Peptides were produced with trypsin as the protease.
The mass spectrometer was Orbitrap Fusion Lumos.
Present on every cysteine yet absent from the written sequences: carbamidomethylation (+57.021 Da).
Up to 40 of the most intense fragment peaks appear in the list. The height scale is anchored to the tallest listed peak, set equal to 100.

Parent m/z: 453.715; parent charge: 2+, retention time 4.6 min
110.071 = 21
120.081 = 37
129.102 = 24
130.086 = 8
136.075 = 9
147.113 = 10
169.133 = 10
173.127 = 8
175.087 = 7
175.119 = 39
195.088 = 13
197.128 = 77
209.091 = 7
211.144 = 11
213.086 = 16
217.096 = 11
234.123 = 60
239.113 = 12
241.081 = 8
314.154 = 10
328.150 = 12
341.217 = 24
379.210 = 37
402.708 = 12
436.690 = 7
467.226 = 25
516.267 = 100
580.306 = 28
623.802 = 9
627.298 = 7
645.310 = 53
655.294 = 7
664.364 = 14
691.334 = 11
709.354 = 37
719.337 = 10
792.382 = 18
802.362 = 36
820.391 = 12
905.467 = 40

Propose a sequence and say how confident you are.
NFEHGFR
How sure: secure, 99%

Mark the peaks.
| m/z | ion |
|---|---|
| 175.119 | y1 |
| 379.210 | y3 |
| 516.267 | y4 |
| 645.310 | y5 |
| 792.382 | y6 |
| 627.298 | y5-H2O |
| 314.154 | y5-H2O++ |
| 234.123 | a2 |
| 195.088 | internal HG |
| 110.071 | H immonium |
| 120.081 | F immonium |

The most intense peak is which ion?
The peak at m/z 516.267 is the ion y4, which here means the last 4 residues (HGFR), charge 1+.

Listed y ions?
y1, y3, y4, y5 and y6.